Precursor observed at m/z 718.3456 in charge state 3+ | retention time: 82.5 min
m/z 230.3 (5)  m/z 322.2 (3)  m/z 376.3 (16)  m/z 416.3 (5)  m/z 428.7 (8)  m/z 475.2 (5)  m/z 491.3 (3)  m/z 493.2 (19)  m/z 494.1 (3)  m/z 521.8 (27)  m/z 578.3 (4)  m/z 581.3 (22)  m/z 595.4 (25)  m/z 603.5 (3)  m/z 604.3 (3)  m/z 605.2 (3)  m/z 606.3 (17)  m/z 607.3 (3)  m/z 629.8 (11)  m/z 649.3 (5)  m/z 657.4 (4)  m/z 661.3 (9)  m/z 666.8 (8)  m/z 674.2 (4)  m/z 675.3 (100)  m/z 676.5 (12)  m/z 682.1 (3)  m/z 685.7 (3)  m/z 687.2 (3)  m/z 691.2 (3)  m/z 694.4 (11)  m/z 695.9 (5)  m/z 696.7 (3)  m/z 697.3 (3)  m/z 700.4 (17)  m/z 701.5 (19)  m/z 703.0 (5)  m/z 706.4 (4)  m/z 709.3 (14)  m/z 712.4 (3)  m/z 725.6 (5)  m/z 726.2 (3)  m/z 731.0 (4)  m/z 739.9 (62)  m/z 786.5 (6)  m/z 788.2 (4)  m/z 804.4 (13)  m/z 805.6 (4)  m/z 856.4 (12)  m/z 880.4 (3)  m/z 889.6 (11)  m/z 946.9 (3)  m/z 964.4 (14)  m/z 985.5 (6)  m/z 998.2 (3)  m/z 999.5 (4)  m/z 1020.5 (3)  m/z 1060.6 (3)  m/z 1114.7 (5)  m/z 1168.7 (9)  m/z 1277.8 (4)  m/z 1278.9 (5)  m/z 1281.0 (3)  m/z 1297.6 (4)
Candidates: {"(tmt)-NMMIHEGFC(cam)EPSDK(tmt)": "firm"}
Formula: C86[13C]8H147N21[15N]2O28S3 | Error: -0.3 ppm | Matched intensity: 61% | Bond coverage: 10 of 13 | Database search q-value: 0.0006 | Protein match: TKL protein kinase (PAPYR_2362, A0ABQ8USJ7) | Stretches of unproven order: N1-M2, I4-H5, P11-S12
Peak assignments: [(376.3, "y(1)"), (491.3, "y(2)"), (804.4, "y(5)"), (964.4, "y(6)"), (1168.7, "y(8)"), (1297.6, "y(9)"), (649.3, "y(9)^2"), (475.2, "b(2)"), (606.3, "b(3)"), (856.4, "b(5)"), (428.7, "b(5)^2"), (985.5, "b(6)"), (493.2, "b(6)^2"), (521.8, "b(7)^2"), (595.4, "b(8)^2"), (739.9, "b(10)^2"), (889.6, "b(13)^2"), (657.4, "y(4)-18"), (786.5, "y(5)-18"), (675.3, "y(4) or b(9)^2"), (607.3, "b(3)+i"), (805.6, "y(5)+i")]

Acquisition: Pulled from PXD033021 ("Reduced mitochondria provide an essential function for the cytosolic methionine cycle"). The specimen is from Paratrimastix pyriformis. The sample: material: cells; tmt channels: differential centrifugation subcellular fractions (LOPIT). The sample was digested using trypsin. Mass spectrometer: Orbitrap Fusion. Fragmentation method: CID. MS2 resolution: low (0.5 m/z tolerance).